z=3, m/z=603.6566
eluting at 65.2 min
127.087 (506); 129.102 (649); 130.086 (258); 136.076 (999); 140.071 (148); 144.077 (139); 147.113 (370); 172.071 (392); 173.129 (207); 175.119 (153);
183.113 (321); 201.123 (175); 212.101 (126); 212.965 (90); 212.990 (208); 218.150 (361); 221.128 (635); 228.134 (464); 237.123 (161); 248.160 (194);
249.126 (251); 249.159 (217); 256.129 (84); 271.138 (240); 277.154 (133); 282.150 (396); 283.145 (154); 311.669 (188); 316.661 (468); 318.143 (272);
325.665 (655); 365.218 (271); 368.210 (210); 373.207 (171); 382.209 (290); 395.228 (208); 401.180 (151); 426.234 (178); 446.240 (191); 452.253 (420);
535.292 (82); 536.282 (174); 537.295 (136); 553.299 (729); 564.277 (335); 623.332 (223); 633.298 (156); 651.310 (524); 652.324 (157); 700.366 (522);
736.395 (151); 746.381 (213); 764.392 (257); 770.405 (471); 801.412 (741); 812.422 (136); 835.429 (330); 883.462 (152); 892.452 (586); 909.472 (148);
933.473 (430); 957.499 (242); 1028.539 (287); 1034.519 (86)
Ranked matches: {"QTTLHSLAGVTFTSFAK": 0.99}
Modified residues: none
Chemical formula: C82H129N21O25
Theoretical neutral mass: 1807.9468 Da
Mass error: +0.6 ppm
Explained intensity: 54%
Cleavages seen: 10 of 16
Measured neutral mass: 1807.948 Da
Stretches of unproven order: Q1-L7
Peak annotations:
127.087 (506) ?; 129.102 (649) y1-H2O; 130.086 (258) y1-NH3; 136.076 (999) ?; 140.071 (148) ?; 144.077 (139) ?; 147.113 (370) y1; 172.071 (392) ?; 173.129 (207) ?; 175.119 (153) ?;
183.113 (321) y3++; 201.123 (175) y2-NH3; 212.101 (126) b2-H2O; 212.965 (90) ?; 212.990 (208) ?; 218.150 (361) y2; 221.128 (635) ?; 228.134 (464) int. AGV; 237.123 (161) ?; 248.160 (194) ?;
249.126 (251) ?; 249.159 (217) ?; 256.129 (84) ?; 271.138 (240) ?; 277.154 (133) y5++; 282.150 (396) b5-H2O++; 283.145 (154) ?; 311.669 (188) ?; 316.661 (468) ?; 318.143 (272) ?;
325.665 (655) b6-H2O++; 365.218 (271) y3; 368.210 (210) ?; 373.207 (171) ?; 382.209 (290) b7-H2O++; 395.228 (208) ?; 401.180 (151) ?; 426.234 (178) b4-H2O; 446.240 (191) b9-H2O++; 452.253 (420) y4;
535.292 (82) y5-H2O; 536.282 (174) ?; 537.295 (136) ?; 553.299 (729) y5; 564.277 (335) b5-NH3; 623.332 (223) ?; 633.298 (156) ?; 651.310 (524) b6-NH3; 652.324 (157) ?; 700.366 (522) y6;
736.395 (151) ?; 746.381 (213) ?; 764.392 (257) b7-NH3; 770.405 (471) ?; 801.412 (741) y7; 812.422 (136) ?; 835.429 (330) b8-NH3; 883.462 (152) y8-NH3; 892.452 (586) b9-NH3; 909.472 (148) b9;
933.473 (430) ?; 957.499 (242) y9; 1028.539 (287) y10; 1034.519 (86) ?

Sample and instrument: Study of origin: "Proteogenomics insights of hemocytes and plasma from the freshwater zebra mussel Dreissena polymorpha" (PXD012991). This one is from Dreissena polymorpha. Digestion: trypsin. Which instrument? Q Exactive.